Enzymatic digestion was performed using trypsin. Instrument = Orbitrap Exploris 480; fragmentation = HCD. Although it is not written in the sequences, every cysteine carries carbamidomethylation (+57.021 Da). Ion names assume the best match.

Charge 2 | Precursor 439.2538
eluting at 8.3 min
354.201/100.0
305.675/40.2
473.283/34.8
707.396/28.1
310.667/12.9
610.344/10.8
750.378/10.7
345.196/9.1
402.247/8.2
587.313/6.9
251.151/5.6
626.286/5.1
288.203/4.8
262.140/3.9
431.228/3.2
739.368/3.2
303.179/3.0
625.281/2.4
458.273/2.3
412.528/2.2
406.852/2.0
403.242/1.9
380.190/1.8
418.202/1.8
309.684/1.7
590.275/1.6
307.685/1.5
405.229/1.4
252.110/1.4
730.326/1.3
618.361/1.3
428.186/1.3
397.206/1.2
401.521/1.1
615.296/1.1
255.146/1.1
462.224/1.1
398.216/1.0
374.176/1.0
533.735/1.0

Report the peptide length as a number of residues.
It has 9 residues.

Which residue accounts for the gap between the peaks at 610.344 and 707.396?
The residue matching the gap of 97.052 is proline (P), residue mass 97.053.

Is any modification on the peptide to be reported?
Modifications to report: none.

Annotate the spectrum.
303.179,y3
305.675,y6++
354.201,y7++
402.247,y4
405.229,b4
473.283,y5
610.344,y6
707.396,y7

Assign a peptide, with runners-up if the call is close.
AVPHAVGAR
Confidence: 0.99

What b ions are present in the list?
b4.